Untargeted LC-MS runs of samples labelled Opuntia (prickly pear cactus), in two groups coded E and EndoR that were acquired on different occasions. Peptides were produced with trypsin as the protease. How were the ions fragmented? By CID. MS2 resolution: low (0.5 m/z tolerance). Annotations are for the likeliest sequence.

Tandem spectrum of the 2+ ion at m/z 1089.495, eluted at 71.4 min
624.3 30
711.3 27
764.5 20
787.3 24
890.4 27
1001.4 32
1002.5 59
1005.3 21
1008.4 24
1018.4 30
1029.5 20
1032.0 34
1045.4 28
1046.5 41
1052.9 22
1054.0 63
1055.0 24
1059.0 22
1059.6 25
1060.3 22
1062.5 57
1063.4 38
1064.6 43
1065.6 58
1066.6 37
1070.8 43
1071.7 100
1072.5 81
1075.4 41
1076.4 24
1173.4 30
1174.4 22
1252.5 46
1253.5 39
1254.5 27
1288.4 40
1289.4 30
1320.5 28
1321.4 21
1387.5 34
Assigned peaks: 1018.4 = y9 | 1075.4 = y10 | 1320.5 = y12 | 1032.0 = y18++ | 1002.5 = b18++ | 711.3 = y6 or b6-H2O | 1076.4 = y10 13C | 1321.4 = y12 13C
Likeliest peptide: DLEEEIENMGGHLNAYTSR
Confidence in the match: 0.90
Close rivals: n/a
Share of listed intensity explained: 18%; Backbone bonds with an ion: 5 of 18; Neutral mass: 2176.975 Da; Residues whose order the peaks leave open: L2-E7, N8-M9, G11-S18